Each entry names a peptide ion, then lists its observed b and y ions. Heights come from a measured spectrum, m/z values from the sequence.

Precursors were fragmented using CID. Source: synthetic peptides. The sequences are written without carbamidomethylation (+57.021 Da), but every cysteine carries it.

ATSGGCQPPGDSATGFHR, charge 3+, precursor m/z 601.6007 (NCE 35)
173.092 = 0.8 "b(2)"
175.119 = 0.7 "y(1)"
230.127 = 0.3 "y(3)(2+)"
258.638 = 0.4 "y(4)(2+)"
260.124 = 0.5 "b(3)"
309.161 = 2.0 "y(5)(2+)"
312.178 = 1.6 "y(2)"
317.146 = 0.6 "b(4)"
344.680 = 1.0 "y(6)(2+)"
374.167 = 1.3 "b(5)"
388.196 = 5.4 "y(7)(2+)"
445.709 = 0.9 "y(8)(2+)"
459.246 = 2.0 "y(3)"
474.220 = 0.5 "y(9)(2+)"
516.268 = 9.2 "y(4)"
522.747 = 4.5 "y(10)(2+)"
534.198 = 2.2 "b(6)"
571.273 = 100.0 "y(11)(2+)"
617.315 = 7.8 "y(5)"
635.302 = 9.8 "y(12)(2+)"
662.256 = 8.9 "b(7)"
688.353 = 1.9 "y(6)"
715.318 = 15.1 "y(13)(2+)"
743.828 = 11.9 "y(14)(2+)"
759.309 = 1.0 "b(8)"
772.339 = 23.6 "y(15)(2+)"
775.385 = 3.2 "y(7)"
814.842 = 1.7 "b(17)(2+)"
815.855 = 94.4 "y(16)(2+)"
856.362 = 1.3 "b(9)"
866.379 = 1.6 "y(17)(2+)"
890.411 = 1.0 "y(8)"
913.383 = 0.3 "b(10)"
947.433 = 0.5 "y(9)"
1028.410 = 1.5 "b(11)"
1044.486 = 1.8 "y(10)"
1115.442 = 0.3 "b(12)"
1141.538 = 2.6 "y(11)"
1186.479 = 0.6 "b(13)"
1287.527 = 0.2 "b(14)"
1344.548 = 0.1 "b(15)"

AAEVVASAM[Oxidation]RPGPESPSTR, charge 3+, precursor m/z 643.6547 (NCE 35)
230.629 = 0.3 "y(4)(2+)"
272.124 = 5.9 "b(3)"
274.145 = 0.1 "y(5)(2+)"
276.167 = 0.2 "y(2)"
363.199 = 0.2 "y(3)"
371.193 = 14.8 "b(4)"
387.193 = 0.9 "y(7)(2+)"
415.704 = 0.2 "y(8)(2+)"
460.251 = 3.5 "y(4)"
464.230 = 4.6 "y(9)(2+)"
470.261 = 18.8 "b(5)"
501.755 = 9.4 "b(10)(2+)"
541.298 = 17.8 "b(6)"
542.281 = 10.9 "y(10)(2+)"
547.283 = 3.0 "y(5)"
550.282 = 1.1 "b(11)(2+)"
578.793 = 1.8 "b(12)(2+)"
615.798 = 35.3 "y(11)(2+)"
627.319 = 2.9 "b(13)(2+)"
628.330 = 9.8 "b(7)"
651.317 = 16.1 "y(12)(2+)"
676.326 = 0.4 "y(6)"
691.840 = 1.6 "b(14)(2+)"
694.833 = 69.3 "y(13)(2+)"
699.367 = 6.2 "b(8)"
730.352 = 100.0 "y(14)(2+)"
735.356 = 2.3 "b(15)(2+)"
773.379 = 1.7 "y(7)"
779.886 = 74.5 "y(15)(2+)"
827.399 = 0.5 "b(17)(2+)"
829.420 = 23.6 "y(16)(2+)"
830.400 = 3.9 "y(8)"
846.403 = 3.6 "b(9)"
893.941 = 7.5 "y(17)(2+)"
927.453 = 9.1 "y(9)"
929.460 = 1.5 "y(18)(2+)"
1002.504 = 2.6 "b(10)"
1099.556 = 0.1 "b(11)"
1156.578 = 0.5 "b(12)"
1230.590 = 0.1 "y(11)"

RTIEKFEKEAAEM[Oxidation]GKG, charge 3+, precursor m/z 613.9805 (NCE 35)
186.124 = 5.4 "b(3)(2+)"
204.134 = 4.9 "y(2)"
258.156 = 5.9 "b(2)"
261.156 = 6.0 "y(3)"
269.121 = 4.9 "y(5)(2+)"
340.158 = 2.0 "y(7)(2+)"
371.240 = 10.1 "b(3)"
388.227 = 6.8 "b(6)(2+)"
408.191 = 15.6 "y(4)"
452.748 = 14.6 "b(7)(2+)"
468.726 = 20.3 "y(9)(2+)"
500.283 = 32.4 "b(4)"
516.795 = 64.8 "b(8)(2+)"
533.248 = 17.3 "y(10)(2+)"
537.234 = 17.4 "y(5)"
581.317 = 52.5 "b(9)(2+)"
608.271 = 16.7 "y(6)"
616.835 = 1.8 "b(10)(2+)"
628.378 = 23.8 "b(5)"
652.354 = 28.4 "b(11)(2+)"
670.829 = 15.8 "y(12)(2+)"
679.308 = 28.2 "y(7)"
716.875 = 77.8 "b(12)(2+)"
735.351 = 100.0 "y(13)(2+)"
775.446 = 11.3 "b(6)"
790.393 = 47.9 "b(13)(2+)"
791.893 = 24.8 "y(14)(2+)"
808.351 = 39.6 "y(8)"
818.904 = 55.1 "b(14)(2+)"
842.417 = 5.6 "y(15)(2+)"
904.489 = 30.7 "b(7)"
936.445 = 16.6 "y(9)"
1032.584 = 6.5 "b(8)"
1065.488 = 2.8 "y(10)"
1161.626 = 0.2 "b(9)"
1212.557 = 0.8 "y(11)"
1232.663 = 0.3 "b(10)"
1469.694 = 0.7 "y(13)"

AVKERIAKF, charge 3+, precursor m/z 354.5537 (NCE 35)
166.086 = 9.0 "y(1)"
171.113 = 7.0 "b(2)"
183.113 = 0.3 "y(3)(2+)"
214.629 = 0.2 "b(4)(2+)"
292.679 = 2.5 "b(5)(2+)"
294.181 = 14.1 "y(2)"
299.208 = 1.0 "b(3)"
317.705 = 2.4 "y(5)(2+)"
365.218 = 7.3 "y(3)"
382.227 = 8.6 "y(6)(2+)"
384.740 = 1.0 "b(7)(2+)"
428.250 = 1.4 "b(4)"
446.274 = 100.0 "y(7)(2+)"
448.787 = 16.7 "b(8)(2+)"
478.302 = 1.2 "y(4)"
495.808 = 7.3 "y(8)(2+)"
584.352 = 0.1 "b(5)"
634.404 = 0.5 "y(5)"
697.436 = 0.4 "b(6)"
763.446 = 0.6 "y(6)"
768.473 = 0.8 "b(7)"

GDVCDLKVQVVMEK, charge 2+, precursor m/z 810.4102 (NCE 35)
272.124 = 2.3 "b(3)"
276.155 = 8.6 "y(2)"
394.684 = 1.3 "b(7)(2+)"
407.196 = 19.8 "y(3)"
432.155 = 5.2 "b(4)"
444.218 = 1.1 "b(8)(2+)"
480.781 = 1.6 "y(8)(2+)"
506.264 = 18.7 "y(4)"
508.247 = 1.6 "b(9)(2+)"
537.323 = 3.4 "y(9)(2+)"
547.182 = 8.7 "b(5)"
557.782 = 5.3 "b(10)(2+)"
594.836 = 4.4 "y(10)(2+)"
605.333 = 10.4 "y(5)"
607.316 = 4.3 "b(11)(2+)"
660.266 = 19.9 "b(6)"
672.836 = 1.7 "b(12)(2+)"
674.852 = 28.1 "y(11)(2+)"
724.386 = 100.0 "y(12)(2+)"
733.391 = 23.6 "y(6)"
737.357 = 5.1 "b(13)(2+)"
781.899 = 12.6 "y(13)(2+)"
832.460 = 41.6 "y(7)"
887.429 = 18.5 "b(8)"
960.555 = 30.8 "y(8)"
1015.488 = 9.2 "b(9)"
1073.639 = 29.9 "y(9)"
1114.556 = 23.9 "b(10)"
1188.666 = 17.4 "y(10)"
1213.625 = 19.0 "b(11)"
1344.665 = 14.0 "b(12)"
1348.696 = 6.3 "y(11)"
1447.765 = 2.0 "y(12)"
1473.708 = 8.7 "b(13)"

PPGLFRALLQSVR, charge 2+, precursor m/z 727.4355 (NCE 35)
252.134 = 6.3 "b(3)"
274.187 = 4.4 "y(2)"
334.698 = 2.4 "b(6)(2+)"
358.227 = 2.0 "y(6)(2+)"
361.219 = 12.3 "y(3)"
365.218 = 13.6 "b(4)"
370.216 = 2.5 "b(7)(2+)"
426.758 = 10.5 "b(8)(2+)"
483.300 = 10.6 "b(9)(2+)"
489.278 = 21.2 "y(4)"
512.287 = 15.1 "b(5)"
545.330 = 19.5 "y(9)(2+)"
547.329 = 28.1 "b(10)(2+)"
590.846 = 49.7 "b(11)(2+)"
602.362 = 57.2 "y(5)"
630.383 = 67.1 "y(11)(2+)"
640.380 = 58.3 "b(12)(2+)"
668.388 = 40.7 "b(6)"
678.909 = 83.2 "y(12)(2+)"
715.446 = 47.6 "y(6)"
739.425 = 10.9 "b(7)"
786.483 = 100.0 "y(7)"
852.509 = 25.3 "b(8)"
942.584 = 5.8 "y(8)"
965.593 = 38.2 "b(9)"
1089.653 = 7.9 "y(9)"
1093.652 = 32.0 "b(10)"
1180.684 = 15.6 "b(11)"
1202.737 = 0.9 "y(10)"
1259.758 = 12.6 "y(11)"
1279.752 = 97.2 "b(12)"
1356.811 = 1.3 "y(12)"

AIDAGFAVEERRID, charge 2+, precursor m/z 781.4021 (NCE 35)
247.129 = 0.2 "y(2)"
300.155 = 2.1 "b(3)"
371.193 = 0.8 "b(4)"
403.230 = 3.2 "y(3)"
428.214 = 1.6 "b(5)"
494.265 = 3.0 "y(8)(2+)"
559.331 = 13.8 "y(4)"
567.799 = 2.4 "y(9)(2+)"
575.282 = 3.5 "b(6)"
580.291 = 0.6 "b(11)(2+)"
596.309 = 4.0 "y(10)(2+)"
631.828 = 100.0 "y(11)(2+)"
646.320 = 3.4 "b(7)"
658.341 = 48.8 "b(12)(2+)"
688.374 = 7.6 "y(5)"
689.341 = 12.5 "y(12)(2+)"
714.883 = 22.9 "b(13)(2+)"
745.388 = 3.7 "b(8)"
817.416 = 0.6 "y(6)"
874.430 = 2.5 "b(9)"
916.485 = 0.7 "y(7)"
987.522 = 0.8 "y(8)"
1003.473 = 2.5 "b(10)"
1134.590 = 0.5 "y(9)"
1159.574 = 2.5 "b(11)"
1191.612 = 0.5 "y(10)"
1262.649 = 0.4 "y(11)"
1377.676 = 0.2 "y(12)"

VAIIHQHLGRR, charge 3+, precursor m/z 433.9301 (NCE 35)
166.114 = 0.1 "y(2)(2+)"
171.113 = 9.5 "b(2)"
175.119 = 1.5 "y(1)"
194.624 = 0.2 "y(3)(2+)"
251.166 = 1.2 "y(4)(2+)"
284.197 = 7.9 "b(3)"
319.696 = 1.5 "y(5)(2+)"
331.220 = 0.3 "y(2)"
383.725 = 10.9 "y(6)(2+)"
388.242 = 3.1 "y(3)"
397.281 = 2.8 "b(4)"
400.232 = 2.8 "b(7)(2+)"
452.255 = 35.5 "y(7)(2+)"
456.774 = 2.5 "b(8)(2+)"
501.326 = 1.8 "y(4)"
508.797 = 50.4 "y(8)(2+)"
534.340 = 3.1 "b(5)"
563.336 = 2.8 "b(10)(2+)"
565.339 = 100.0 "y(9)(2+)"
600.857 = 61.6 "y(10)(2+)"
638.385 = 0.9 "y(5)"
662.398 = 0.6 "b(6)"
799.457 = 0.8 "b(7)"

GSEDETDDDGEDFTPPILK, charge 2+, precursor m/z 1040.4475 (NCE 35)
373.281 = 0.7 "y(3)"
389.130 = 1.0 "b(4)"
470.334 = 6.3 "y(4)"
518.173 = 2.6 "b(5)"
530.290 = 0.2 "y(9)(2+)"
567.386 = 100.0 "y(5)"
616.314 = 0.2 "y(11)(2+)"
619.221 = 2.8 "b(6)"
668.434 = 25.9 "y(6)"
673.827 = 0.1 "y(12)(2+)"
731.341 = 0.4 "y(13)(2+)"
734.247 = 3.6 "b(7)"
781.865 = 1.0 "y(14)(2+)"
815.503 = 10.3 "y(7)"
846.386 = 0.7 "y(15)(2+)"
849.274 = 5.9 "b(8)"
903.899 = 1.9 "y(16)(2+)"
930.529 = 18.5 "y(8)"
964.301 = 9.4 "b(9)"
968.421 = 2.5 "y(17)(2+)"
1021.323 = 1.9 "b(10)"
1059.572 = 3.6 "y(9)"
1116.594 = 18.3 "y(10)"
1150.365 = 8.5 "b(11)"
1231.620 = 12.0 "y(11)"
1265.392 = 7.6 "b(12)"
1346.647 = 10.0 "y(12)"
1412.461 = 12.8 "b(13)"
1461.674 = 12.6 "y(13)"
1513.509 = 59.7 "b(14)"
1562.722 = 12.0 "y(14)"
1610.561 = 1.5 "b(15)"
1691.765 = 2.0 "y(15)"
1806.792 = 1.1 "y(16)"
1820.698 = 7.6 "b(17)"
1933.782 = 5.8 "b(18)"
1935.834 = 0.2 "y(17)"

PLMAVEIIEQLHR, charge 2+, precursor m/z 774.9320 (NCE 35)
312.178 = 23.3 "y(2)"
342.185 = 20.3 "b(3)"
398.227 = 2.7 "y(6)(2+)"
413.222 = 41.4 "b(4)"
425.262 = 13.8 "y(3)"
454.769 = 3.0 "y(7)(2+)"
512.290 = 24.4 "b(5)"
519.291 = 5.8 "y(8)(2+)"
553.320 = 35.2 "y(4)"
604.343 = 15.8 "y(10)(2+)"
641.333 = 42.7 "b(6)"
669.864 = 42.0 "y(11)(2+)"
682.363 = 71.6 "y(5)"
687.876 = 7.9 "b(12)(2+)"
726.406 = 28.6 "y(12)(2+)"
754.417 = 36.7 "b(7)"
795.447 = 70.3 "y(6)"
867.501 = 19.7 "b(8)"
908.531 = 45.4 "y(7)"
996.543 = 23.5 "b(9)"
1037.574 = 100.0 "y(8)"
1124.602 = 17.8 "b(10)"
1136.642 = 37.0 "y(9)"
1207.679 = 29.8 "y(10)"
1237.686 = 15.4 "b(11)"
1338.720 = 16.8 "y(11)"
1374.745 = 34.4 "b(12)"
1451.804 = 15.0 "y(12)"

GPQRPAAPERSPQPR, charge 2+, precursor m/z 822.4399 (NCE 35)
272.172 = 4.1 "y(2)"
283.140 = 1.3 "b(3)"
339.688 = 0.6 "b(7)(2+)"
400.230 = 0.7 "y(3)"
435.233 = 0.8 "y(7)(2+)"
439.241 = 24.5 "b(4)"
497.283 = 19.6 "y(4)"
519.278 = 1.0 "y(9)(2+)"
530.786 = 5.7 "b(10)(2+)"
536.294 = 1.7 "b(5)"
574.302 = 3.9 "b(11)(2+)"
584.315 = 39.9 "y(5)"
603.323 = 11.0 "y(11)(2+)"
607.331 = 6.3 "b(6)"
622.828 = 4.7 "b(12)(2+)"
678.368 = 20.7 "b(7)"
681.373 = 20.6 "y(12)(2+)"
686.858 = 2.6 "b(13)(2+)"
740.416 = 43.7 "y(6)"
745.403 = 100.0 "y(13)(2+)"
775.421 = 8.5 "b(8)"
793.929 = 83.5 "y(14)(2+)"
869.459 = 2.0 "y(7)"
904.464 = 75.5 "b(9)"
966.512 = 6.6 "y(8)"
1037.549 = 2.6 "y(9)"
1060.565 = 12.1 "b(10)"
1108.586 = 2.5 "y(10)"
1147.597 = 6.3 "b(11)"
1205.639 = 25.5 "y(11)"
1244.649 = 2.3 "b(12)"
1361.740 = 0.7 "y(12)"
1372.708 = 7.3 "b(13)"
1469.761 = 1.3 "b(14)"
1489.798 = 0.9 "y(13)"